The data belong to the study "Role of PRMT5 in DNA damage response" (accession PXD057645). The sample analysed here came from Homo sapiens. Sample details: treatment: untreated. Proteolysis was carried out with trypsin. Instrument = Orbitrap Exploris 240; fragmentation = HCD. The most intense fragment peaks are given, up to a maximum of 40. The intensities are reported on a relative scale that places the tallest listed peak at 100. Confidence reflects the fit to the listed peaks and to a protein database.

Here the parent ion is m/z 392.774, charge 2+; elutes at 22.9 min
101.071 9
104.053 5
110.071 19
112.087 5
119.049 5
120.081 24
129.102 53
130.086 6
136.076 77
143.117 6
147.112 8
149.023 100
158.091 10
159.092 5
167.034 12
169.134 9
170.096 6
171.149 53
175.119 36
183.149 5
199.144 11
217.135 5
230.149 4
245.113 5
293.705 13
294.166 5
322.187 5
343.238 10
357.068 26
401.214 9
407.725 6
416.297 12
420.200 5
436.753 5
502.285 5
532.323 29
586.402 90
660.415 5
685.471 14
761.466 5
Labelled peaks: 175.12 is y1+, 416.30 is y3+, 586.40 is y5+, 293.71 is y5++, 685.47 is y6+, 343.24 is y6++, 199.14 is b2+, 158.09 is y1-NH3+, 171.15 is a2+, 112.09 is immonium R-NH3
Likeliest peptide: VVGIIKR
Estimated probability: 95%
Also possible: nothing close
Modifications: none
Elemental formula: C36H69N11O8
Monoisotopic mass: 783.5331 Da
Bond coverage: 4 of 6
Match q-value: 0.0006
Order not fixed by the main ion series: G3-I4, I5-K6